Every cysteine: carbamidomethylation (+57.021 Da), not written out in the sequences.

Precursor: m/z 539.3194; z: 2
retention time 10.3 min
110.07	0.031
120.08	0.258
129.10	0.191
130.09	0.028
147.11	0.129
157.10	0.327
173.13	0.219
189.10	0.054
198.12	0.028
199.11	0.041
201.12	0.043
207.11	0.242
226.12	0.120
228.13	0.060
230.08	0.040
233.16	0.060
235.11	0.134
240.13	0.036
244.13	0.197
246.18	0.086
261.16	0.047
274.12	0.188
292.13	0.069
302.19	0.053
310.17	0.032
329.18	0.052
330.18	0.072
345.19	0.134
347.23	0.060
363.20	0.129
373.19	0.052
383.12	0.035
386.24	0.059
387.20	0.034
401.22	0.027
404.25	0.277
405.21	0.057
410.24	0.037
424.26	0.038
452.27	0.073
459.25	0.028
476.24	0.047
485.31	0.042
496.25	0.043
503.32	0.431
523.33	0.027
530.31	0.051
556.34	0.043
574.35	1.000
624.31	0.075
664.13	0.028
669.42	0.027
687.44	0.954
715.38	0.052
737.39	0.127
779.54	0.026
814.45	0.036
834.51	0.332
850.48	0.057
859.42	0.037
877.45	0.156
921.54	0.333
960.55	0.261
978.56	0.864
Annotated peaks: 147.11 -> y1+ +K, 246.18 -> y2+ +V, 347.23 -> y3+ +T, 404.25 -> y4+ +G, 503.32 -> y5+ +V, 574.35 -> y6+ +A, 687.44 -> y7+ +L, 834.51 -> y8+ +F, 921.54 -> y9+ +S, 978.56 -> y10+ +G, 157.10 -> b2+ +VG, 244.13 -> b3+ +S, 130.09 -> y1-NH3+, 386.24 -> y4-H2O+, 485.31 -> y5-H2O+, 556.34 -> y6-H2O+, 669.42 -> y7-H2O+, 452.27 -> y9-H2O++, 960.55 -> y10-H2O+, 226.12 -> b3-H2O+, 373.19 -> b4-H2O+, 814.45 -> b9-H2O+, 129.10 -> a2+, 530.31 -> p-H2O++, 173.13 -> internal TV-CO, 201.12 -> internal TV, 207.11 -> internal SF-CO, 228.13 -> internal AVG, 233.16 -> internal FL-CO, 235.11 -> internal SF, 261.16 -> internal FL, 274.12 -> internal GSF-H2O, 292.13 -> internal GSF, 329.18 -> internal AVGT, 405.21 -> internal GSFL, 120.08 -> immonium F
Sequences that fit:
#1 VGSFLAVGTVK - 0.99
PTMs: none; Chemical formula: C50H84N12O14; Error: +1.2 ppm; Cleavages seen: 10 of 10; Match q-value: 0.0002; Residues the ladder does not order: none

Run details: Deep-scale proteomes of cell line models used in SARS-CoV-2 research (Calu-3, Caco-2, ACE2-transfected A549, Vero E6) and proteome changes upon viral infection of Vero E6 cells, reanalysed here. Protein digestion was performed with trypsin. Acquired on Orbitrap Fusion Lumos.